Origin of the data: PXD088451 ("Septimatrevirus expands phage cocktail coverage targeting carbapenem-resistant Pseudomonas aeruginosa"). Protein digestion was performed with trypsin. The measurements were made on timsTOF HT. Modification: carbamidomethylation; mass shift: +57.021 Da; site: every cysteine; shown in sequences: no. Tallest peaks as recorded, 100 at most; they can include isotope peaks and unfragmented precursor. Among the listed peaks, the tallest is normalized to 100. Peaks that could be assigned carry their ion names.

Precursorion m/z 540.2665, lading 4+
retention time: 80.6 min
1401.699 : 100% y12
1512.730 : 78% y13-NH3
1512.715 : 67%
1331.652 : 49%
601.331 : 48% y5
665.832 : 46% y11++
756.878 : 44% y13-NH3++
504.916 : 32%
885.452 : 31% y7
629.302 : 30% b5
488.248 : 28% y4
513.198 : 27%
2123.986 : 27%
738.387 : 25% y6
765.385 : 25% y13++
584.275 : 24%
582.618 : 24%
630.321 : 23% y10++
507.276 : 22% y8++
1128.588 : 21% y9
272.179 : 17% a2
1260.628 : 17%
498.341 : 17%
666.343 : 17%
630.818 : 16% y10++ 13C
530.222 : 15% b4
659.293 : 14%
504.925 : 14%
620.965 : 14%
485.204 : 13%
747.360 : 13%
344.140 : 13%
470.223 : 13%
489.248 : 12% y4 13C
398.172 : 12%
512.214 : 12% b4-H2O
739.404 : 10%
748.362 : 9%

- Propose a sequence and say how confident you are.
  1. WLDDVQAAMDKFHIESPR (prob. 0.99)

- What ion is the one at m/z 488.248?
  The signal at m/z 488.248 corresponds to y4, namely the last 4 residues (ESPR), charge 1+.

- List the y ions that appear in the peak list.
  y4, y5, y6, y7, y8, y9, y10, y11, y12 and y13.